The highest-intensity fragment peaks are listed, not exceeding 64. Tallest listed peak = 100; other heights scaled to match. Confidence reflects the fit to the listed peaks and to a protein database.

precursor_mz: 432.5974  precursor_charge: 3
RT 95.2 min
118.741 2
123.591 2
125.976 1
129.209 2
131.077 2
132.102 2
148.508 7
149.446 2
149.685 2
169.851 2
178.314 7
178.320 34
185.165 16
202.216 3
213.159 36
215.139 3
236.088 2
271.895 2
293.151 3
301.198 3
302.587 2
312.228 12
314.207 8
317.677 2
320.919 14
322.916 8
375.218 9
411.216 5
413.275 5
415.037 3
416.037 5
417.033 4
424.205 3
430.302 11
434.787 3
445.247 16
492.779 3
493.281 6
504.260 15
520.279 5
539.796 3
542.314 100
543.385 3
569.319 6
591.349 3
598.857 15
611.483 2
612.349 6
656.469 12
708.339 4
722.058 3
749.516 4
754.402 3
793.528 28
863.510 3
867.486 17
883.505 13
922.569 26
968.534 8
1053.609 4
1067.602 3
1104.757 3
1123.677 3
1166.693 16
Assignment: VLVTLLHEMIK [likely, 75%]; or VLVTLLHEMLK [long shot, 25%]
I/L variants: identical fragment masses.
Neutral mass: 1294.770 Da
Peak assignments for the first candidate: 185.165 a2; 213.159 b2; 215.139 internal TL; 312.228 b3; 314.207 internal LVT; 375.218 z3; 413.275 b4; 430.302 c4; 492.779 y8^2; 504.260 z4; 520.279 y4; 542.314 y9^2; 543.385 c5; 598.857 y10^2; 656.469 c6; 754.402 z6; 793.528 c7; 867.486 z7; 883.505 y7; 922.569 c8; 968.534 z8; 1053.609 c9; 1067.602 z9; 1166.693 c10

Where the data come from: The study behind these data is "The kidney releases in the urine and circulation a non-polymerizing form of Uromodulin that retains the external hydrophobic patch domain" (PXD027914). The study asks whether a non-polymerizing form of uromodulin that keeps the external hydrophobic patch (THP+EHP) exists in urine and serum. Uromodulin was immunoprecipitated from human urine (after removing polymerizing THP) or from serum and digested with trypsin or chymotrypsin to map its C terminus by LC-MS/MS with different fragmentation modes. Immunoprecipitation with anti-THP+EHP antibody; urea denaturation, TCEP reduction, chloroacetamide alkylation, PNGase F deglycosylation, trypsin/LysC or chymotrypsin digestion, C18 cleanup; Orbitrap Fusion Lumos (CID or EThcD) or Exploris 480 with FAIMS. The enzyme used for digestion was trypsin. Fragmentation used: EThcD.